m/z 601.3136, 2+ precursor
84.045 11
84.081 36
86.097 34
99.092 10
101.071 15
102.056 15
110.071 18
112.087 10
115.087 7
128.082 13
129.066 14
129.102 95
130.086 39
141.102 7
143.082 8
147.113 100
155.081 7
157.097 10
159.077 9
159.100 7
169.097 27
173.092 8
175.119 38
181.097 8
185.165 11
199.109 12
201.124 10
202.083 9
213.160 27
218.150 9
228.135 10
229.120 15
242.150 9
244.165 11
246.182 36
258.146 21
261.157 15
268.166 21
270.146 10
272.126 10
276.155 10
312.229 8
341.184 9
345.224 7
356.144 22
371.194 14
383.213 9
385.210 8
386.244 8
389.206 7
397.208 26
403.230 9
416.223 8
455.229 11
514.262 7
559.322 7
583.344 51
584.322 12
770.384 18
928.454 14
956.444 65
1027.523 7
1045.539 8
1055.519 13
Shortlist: {"GVVDRQDGEVK": "very likely", "GVVDRQEGDVK": "long shot"}
Modified residues: none | Elemental formula: C49H84N16O19 | Precursor mass error: +2.3 ppm | Share of listed intensity explained: 46% | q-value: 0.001 | Protein match: Nematode polyprotein allergen related, post-translationnally cleaved, the diverse 14.5 kDa cleavage products bind lipids and retinol (164.6 kD) (Npa-1) (npa-1, G5EF32) | Residues: 240-250 | Precursor neutral mass: 1200.613 Da
Labelled peaks for the leading candidate: imm E-18 = 84.045 | imm K-17 = 84.081 | imm Q = 101.071 | imm E = 102.056 | imm R-17 = 112.087 | a2 = 129.102 | y1-17 = 130.086 | y1 = 147.113 | b2 = 157.097 | y2 = 246.182 | b4 = 371.194 | y7(2+) = 416.223 | y9-18(2+) = 514.262 | b7 = 770.384 | y8-18 = 928.454 | b9 = 956.444 | y9-18 = 1027.523 | y9 = 1045.539 | b10 = 1055.519

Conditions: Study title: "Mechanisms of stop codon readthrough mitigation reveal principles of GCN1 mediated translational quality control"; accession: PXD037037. Organisms in this study: Caenorhabditis elegans and Homo sapiens. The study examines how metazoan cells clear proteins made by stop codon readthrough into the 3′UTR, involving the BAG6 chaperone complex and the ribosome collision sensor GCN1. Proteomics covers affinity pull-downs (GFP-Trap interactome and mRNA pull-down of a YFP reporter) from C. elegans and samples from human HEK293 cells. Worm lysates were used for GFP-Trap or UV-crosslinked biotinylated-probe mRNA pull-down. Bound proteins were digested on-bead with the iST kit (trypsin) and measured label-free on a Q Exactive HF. Protein digestion was performed with trypsin. Instrument and fragmentation method: Q Exactive HF, HCD.